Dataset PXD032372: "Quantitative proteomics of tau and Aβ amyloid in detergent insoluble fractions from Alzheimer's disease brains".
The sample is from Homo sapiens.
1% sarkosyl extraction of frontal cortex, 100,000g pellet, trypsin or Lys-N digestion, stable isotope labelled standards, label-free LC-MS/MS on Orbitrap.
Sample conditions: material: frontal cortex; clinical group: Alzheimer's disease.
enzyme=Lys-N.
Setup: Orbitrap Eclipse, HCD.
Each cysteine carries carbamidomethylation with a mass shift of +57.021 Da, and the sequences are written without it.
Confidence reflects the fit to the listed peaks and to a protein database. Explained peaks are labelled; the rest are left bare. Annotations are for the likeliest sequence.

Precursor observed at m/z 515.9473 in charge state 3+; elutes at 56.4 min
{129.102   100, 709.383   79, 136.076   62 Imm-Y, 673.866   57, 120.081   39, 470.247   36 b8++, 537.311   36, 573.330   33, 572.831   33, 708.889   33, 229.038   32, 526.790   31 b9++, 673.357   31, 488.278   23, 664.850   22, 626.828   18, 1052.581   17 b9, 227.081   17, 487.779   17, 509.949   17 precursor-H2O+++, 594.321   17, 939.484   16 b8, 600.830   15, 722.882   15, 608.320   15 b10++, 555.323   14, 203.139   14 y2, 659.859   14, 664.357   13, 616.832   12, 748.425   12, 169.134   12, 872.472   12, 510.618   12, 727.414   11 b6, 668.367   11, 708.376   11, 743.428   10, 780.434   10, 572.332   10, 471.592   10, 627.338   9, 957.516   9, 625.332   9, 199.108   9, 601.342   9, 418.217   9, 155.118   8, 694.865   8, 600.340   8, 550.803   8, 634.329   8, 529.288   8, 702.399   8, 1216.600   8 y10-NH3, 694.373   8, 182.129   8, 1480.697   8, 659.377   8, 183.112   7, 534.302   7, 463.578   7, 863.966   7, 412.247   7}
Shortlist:
1. KLAREEPDIYQIA	0.99
PTMs: none
Chemical formula: C69H112N18O22
Theoretical neutral mass: 1544.8199 Da
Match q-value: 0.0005
Source protein: Tight junction protein 1 (TJP1, Q07157)
Observed mass: 1544.820 Da
Stretches of unproven order: K1-E6, P7-D8, I12-A13